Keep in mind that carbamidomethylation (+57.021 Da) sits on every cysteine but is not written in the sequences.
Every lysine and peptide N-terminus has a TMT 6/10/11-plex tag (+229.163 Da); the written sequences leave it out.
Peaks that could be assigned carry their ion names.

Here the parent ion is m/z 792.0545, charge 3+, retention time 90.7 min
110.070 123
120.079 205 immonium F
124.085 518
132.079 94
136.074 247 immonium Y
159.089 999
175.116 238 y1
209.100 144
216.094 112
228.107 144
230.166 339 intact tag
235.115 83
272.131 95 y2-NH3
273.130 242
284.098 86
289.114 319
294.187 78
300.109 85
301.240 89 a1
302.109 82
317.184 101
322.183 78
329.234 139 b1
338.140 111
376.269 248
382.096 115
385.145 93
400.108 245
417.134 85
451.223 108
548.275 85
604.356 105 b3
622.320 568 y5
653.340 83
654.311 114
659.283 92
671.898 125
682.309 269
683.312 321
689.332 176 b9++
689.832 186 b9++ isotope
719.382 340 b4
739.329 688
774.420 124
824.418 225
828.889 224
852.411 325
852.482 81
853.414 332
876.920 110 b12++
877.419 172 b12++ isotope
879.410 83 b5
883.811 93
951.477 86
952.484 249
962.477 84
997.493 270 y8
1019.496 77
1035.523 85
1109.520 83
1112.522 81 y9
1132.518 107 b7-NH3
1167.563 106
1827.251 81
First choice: VFQDCRNLDFLDLGYNR
P(correct): 0.99
Modifications: only the fixed ones; Molecular formula: C102[13C]4H161N28[15N]O31S; Calculated monoisotopic mass: 2373.1739 Da; Intensity explained: 30%; Bond coverage: 8 of 16; Source protein: Leucine-rich repeat transmembrane neuronal protein 4 (Lrrtm4, Q80XG9); Location: 176-192; Taxon: Mus musculus; Stretches of unproven order: F2-Q3, R6-L8, F10-D12, L13-N16

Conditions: Species of origin: Mus musculus. Sample details: run type: fraction series; material: striatum; mixed conditions: vehicle + L-dopa and sitagliptin + L-dopa; fraction: fraction 09. Digestion enzyme: trypsin. Note that the data were acquired on Orbitrap Exploris 240 with HCD fragmentation.